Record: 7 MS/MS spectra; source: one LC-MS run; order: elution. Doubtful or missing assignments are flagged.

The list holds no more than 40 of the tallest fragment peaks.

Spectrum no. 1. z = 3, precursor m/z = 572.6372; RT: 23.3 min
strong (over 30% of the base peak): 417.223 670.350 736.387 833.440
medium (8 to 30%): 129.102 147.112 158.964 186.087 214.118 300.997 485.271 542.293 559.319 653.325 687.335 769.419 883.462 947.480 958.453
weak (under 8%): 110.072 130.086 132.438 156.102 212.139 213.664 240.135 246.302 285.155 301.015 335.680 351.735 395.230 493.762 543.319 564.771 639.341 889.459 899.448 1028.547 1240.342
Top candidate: KEQVGQVNPPK(+72.02)YEK
Assignment confidence: 90%
Alternatives: n/a
Mods: lactylation on K11
Theoretical neutral mass: 1714.8890 Da
Precursor mass error: +0.4 ppm
Peaks accounted for: 833.440 (y6); 417.223 (y6^2+); 670.350 (b6); 736.387 (y5); 129.102 (y1-18); 485.271 (b4); 769.419 (b7); 883.462 (b8); 186.087 (internal-GQ); 947.480 (y7); 542.293 (b5); 653.325 (b6-17); 147.112 (y1); 687.335 (internal-PPK(+72.02)YE); 214.118 (internal-VN); 240.135 (b2-18); 285.155 (internal-QVG); 130.086 (y1-17); 335.680 (b6^2+); 395.230 (internal-PPK(+72.02)); 1028.547 (y8-18)

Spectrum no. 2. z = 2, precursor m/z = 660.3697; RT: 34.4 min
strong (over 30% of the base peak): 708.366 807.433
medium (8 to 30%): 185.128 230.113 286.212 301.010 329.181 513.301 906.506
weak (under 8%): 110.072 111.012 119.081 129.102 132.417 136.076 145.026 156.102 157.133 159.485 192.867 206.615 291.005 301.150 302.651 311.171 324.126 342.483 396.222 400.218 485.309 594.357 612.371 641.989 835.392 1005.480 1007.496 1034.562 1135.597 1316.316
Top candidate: ALGATVVEK(+86.04)MSK
Assignment confidence: 30%
Alternatives: n/a
Peaks accounted for: 708.366 (y5); 807.433 (y6); 906.506 (y7); 230.113 (internal-GAT); 329.181 (internal-GATV); 513.301 (b6); 185.128 (b2); 157.133 (a2); 1135.597 (y10); 594.357 (b7-18); 396.222 (b5-18); 612.371 (b7); 485.309 (a6); 129.102 (y1-18)

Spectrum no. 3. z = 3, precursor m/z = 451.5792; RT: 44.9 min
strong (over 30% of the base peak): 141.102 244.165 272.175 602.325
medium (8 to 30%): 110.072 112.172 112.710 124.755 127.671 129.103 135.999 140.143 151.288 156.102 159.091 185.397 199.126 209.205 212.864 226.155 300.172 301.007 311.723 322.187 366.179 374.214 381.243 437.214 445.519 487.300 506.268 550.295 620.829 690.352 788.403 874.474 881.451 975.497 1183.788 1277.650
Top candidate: LDIHAIMK(+72.02)DPK
Assignment confidence: 75%
Alternatives: n/a
Peaks accounted for: 244.165 (y2); 129.103 (y1-18); 110.072 (imm. H); 506.268 (y8^2+); 437.214 (internal-DIHA); 874.474 (y7); 366.179 (internal-DIH); 690.352 (y5); 226.155 (y2-18); 322.187 (internal-IHA); 550.295 (b5)

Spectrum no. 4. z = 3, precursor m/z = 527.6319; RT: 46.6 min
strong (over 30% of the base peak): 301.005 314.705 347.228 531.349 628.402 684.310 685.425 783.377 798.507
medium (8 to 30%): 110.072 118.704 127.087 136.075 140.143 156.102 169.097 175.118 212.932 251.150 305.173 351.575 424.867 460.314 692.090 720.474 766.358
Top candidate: LHFDNGVLGPALK(+72.02)K
Assignment confidence: 55%
Alternatives: LHFDNGVLGPALKK(+72.02) (confidence 35%)
The peaks do not settle the modification site.
Peaks accounted for (best match): 684.310 (b6); 314.705 (y5^2+); 685.425 (y6); 783.377 (b7); 628.402 (y5); 798.507 (y7); 347.228 (y2); 531.349 (y4); 169.097 (internal-PA); 460.314 (y3); 251.150 (b2); 110.072 (imm. H); 766.358 (b7-17)

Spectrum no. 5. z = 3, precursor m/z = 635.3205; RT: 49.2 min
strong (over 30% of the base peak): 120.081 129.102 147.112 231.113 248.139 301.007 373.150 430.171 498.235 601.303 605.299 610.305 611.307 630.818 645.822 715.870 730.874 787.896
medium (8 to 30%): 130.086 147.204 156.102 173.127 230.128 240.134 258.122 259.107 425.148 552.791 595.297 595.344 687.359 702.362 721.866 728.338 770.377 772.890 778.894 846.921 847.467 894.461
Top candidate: YLASSSFDATTAIWDKK
Assignment confidence: 10%
Alternatives: TAVK(+86.04)GSGDGSRVHSNAFK (confidence 10%)
The fragments do not clearly separate these candidates.
Peaks accounted for (best match): 120.081 (imm. F); 129.102 (y1-18); 147.112 (y1); 130.086 (y1-17); 778.894 (y14^2+); 770.377 (y14-17^2+)

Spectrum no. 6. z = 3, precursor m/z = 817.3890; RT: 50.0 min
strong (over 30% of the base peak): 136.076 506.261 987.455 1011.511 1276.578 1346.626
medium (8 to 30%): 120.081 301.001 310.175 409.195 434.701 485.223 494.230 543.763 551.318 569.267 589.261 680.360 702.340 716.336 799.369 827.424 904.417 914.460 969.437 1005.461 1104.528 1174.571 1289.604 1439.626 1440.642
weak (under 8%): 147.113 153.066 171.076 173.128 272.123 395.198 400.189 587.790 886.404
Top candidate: HSK(+86.04)Q(+0.98)FTSTVGDYPSFEQIYK at M+1
Assignment confidence: 85%
Alternatives: HSK(+86.04)QFTSTVGDYPSFEQIYK at M+2 (confidence 5%)
Either deamidation, or the instrument picked a heavier isotope.
Mods: hydroxyisobutyrylation on K3 and deamidation on Q4
Theoretical neutral mass: 2448.1485 Da
Peaks accounted for (best match): 1011.511 (y8); 136.076 (imm. Y); 1346.626 (y11); 506.261 (y8^2+); 914.460 (y7); 1174.571 (y9); 799.369 (b6-17); 543.763 (b9-17^2+); 827.424 (y6); 310.175 (y2); 702.340 (internal-PSFEQI); 589.261 (internal-PSFEQ); 1289.604 (y10); 680.360 (y5); 551.318 (y4); 1104.528 (y18-17^2+); 120.081 (imm. F); 587.790 (y9^2+); 400.189 (b6-17^2+); 272.123 (internal-VGD); 147.113 (y1)

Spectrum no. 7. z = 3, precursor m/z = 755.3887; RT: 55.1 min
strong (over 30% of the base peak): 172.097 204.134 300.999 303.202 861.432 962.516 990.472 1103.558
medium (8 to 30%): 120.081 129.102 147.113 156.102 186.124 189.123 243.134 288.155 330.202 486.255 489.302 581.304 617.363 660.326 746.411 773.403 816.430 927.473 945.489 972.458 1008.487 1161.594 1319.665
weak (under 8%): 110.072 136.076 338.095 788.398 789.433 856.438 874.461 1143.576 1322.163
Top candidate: DKEISSLTAK(+86.04)LEDEQSVVGK at M+2
Assignment confidence: 90%
Alternatives: n/a
Mods: hydroxyisobutyrylation on K10
Theoretical neutral mass: 2261.1638 Da
Peaks accounted for: 204.134 (y2); 1103.558 (y10); 990.472 (y9); 861.432 (y8); 303.202 (y3); 945.489 (b9); 129.102 (y1-18); 486.255 (b4); 773.403 (b7); 489.302 (y5); 972.458 (y9-18); 147.113 (y1); 186.124 (y2-18); 243.134 (internal-EI); 746.411 (y7); 288.155 (internal-ISS); 617.363 (y6); 660.326 (b6); 927.473 (b9-18); 874.461 (b8); 856.438 (b8-18)

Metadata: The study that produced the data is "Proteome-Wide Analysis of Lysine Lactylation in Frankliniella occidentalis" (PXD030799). The sample comes from Frankliniella sp. BIOUG14947-G11. Experimental condition: material: whole insect; extract: anti-lactyllysine immunoaffinity enrichment. Digestion protease: trypsin. Mass spectrometer: Q Exactive HF. Fragmentation method: HCD.